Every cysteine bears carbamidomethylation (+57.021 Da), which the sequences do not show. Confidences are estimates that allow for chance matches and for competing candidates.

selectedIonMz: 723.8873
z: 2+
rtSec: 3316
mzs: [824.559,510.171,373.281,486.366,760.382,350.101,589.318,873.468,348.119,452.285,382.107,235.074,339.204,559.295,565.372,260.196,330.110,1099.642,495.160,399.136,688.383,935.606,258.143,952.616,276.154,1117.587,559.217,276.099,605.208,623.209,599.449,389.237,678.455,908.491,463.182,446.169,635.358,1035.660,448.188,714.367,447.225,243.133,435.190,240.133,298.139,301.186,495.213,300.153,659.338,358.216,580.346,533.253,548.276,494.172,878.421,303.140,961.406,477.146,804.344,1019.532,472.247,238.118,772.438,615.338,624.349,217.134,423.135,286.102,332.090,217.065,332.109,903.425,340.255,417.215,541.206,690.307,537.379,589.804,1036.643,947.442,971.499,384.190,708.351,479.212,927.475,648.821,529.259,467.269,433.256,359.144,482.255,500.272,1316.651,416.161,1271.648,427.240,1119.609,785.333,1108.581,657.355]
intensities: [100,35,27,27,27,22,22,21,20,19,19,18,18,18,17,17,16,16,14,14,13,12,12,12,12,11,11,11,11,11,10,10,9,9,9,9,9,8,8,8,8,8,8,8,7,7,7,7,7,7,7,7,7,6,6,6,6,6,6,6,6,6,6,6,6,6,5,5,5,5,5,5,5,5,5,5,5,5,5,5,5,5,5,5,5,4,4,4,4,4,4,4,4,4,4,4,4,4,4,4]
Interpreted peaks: 260.196 is y(2) +LK, 373.281 is y(3) +L, 486.366 is y(4) +I, 599.449 is y(5) +I, 824.559 is y(7) +PQ, 952.616 is y(8) +Q, 1099.642 is y(9) +M[+15.9949], 348.119 is b(3) +[+42.0106]-ASM[+15.9949], 495.160 is b(4) +M[+15.9949], 623.209 is b(5) +Q, 961.406 is b(8) +PQI, 935.606 is y(8)-NH3, 615.338 is y(10)-NH3²⁺, 330.110 is b(3)-H2O, 477.146 is b(4)-H2O, 559.217 is b(5)-CH4SO, 605.208 is b(5)-H2O, 339.204 is internal PQI, 382.107 is internal SM[+15.9949]M[+15.9949], 423.135 is internal M[+15.9949]M[+15.9949]Q, 452.285 is internal PQII, 510.171 is internal SM[+15.9949]M[+15.9949]Q, 565.372 is internal PQIIL, 678.455 is internal PQIILL
ID: [+42.0106]-ASM[+15.9949]M[+15.9949]QPQIILLK, probability 99%
Molecular formula: C63H111N15O19S2
Monoisotopic mass: 1445.7622 Da
Intensity explained: 43%
Bond coverage: 7 of 11
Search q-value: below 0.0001
Protein match: T-complex protein 1 subunit eta (CCT7, Q9SF16)
Protein positions: 2-13
Species: Arabidopsis thaliana
Precursor neutral mass: 1445.760 Da
Likely interfering peptide: M[+15.9949]SDLIYRPEEEVVAELEK, 3+, precursor 722.69. Ions: 235.074 is b(2), 276.154 is y(2), 350.101 is b(3), 389.237 is y(3), 463.182 is b(4), 589.318 is y(5), 688.383 is y(6)

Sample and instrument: Origin (species): Arabidopsis thaliana. Sample conditions: extract: IgG bead affinity purification, in-gel tryptic digest. The digestion used trypsin. Instrument | maXis.